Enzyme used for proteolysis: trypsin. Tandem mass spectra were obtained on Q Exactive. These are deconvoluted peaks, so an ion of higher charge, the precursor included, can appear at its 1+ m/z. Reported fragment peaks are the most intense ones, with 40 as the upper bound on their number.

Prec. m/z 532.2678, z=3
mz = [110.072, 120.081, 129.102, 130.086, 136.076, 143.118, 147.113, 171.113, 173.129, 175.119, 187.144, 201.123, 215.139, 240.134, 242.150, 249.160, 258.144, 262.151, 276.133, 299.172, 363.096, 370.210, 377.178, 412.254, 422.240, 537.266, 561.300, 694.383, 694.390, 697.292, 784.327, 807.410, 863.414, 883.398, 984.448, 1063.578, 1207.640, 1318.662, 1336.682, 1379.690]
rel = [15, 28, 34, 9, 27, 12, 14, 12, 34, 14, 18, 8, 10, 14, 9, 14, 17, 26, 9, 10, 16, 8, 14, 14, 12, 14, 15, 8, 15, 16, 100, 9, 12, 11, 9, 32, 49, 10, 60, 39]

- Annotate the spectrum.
  147.113 is y1, 422.240 is y3, 537.266 is y4, 697.292 is y5, 784.327 is y6, 883.398 is y7, 984.448 is y8, 171.113 is b2, 412.254 is b4, 129.102 is y1-H2O, 130.086 is y1-NH3, 258.144 is y2-NH3, 694.390 is b7-H2O, 143.118 is a2, 299.172 is int(GIQ), 363.096 is int(SC(+57.02)D), 370.210 is int(GIQA), 120.081 is Imm-F

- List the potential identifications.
  LGIQAQTVSC(+57.02)DFQK
Assignment confidence: 0.99

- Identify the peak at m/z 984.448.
  The ion at m/z 984.448 is y8, corresponding to the last 8 residues (TVSCDFQK), charge 1+.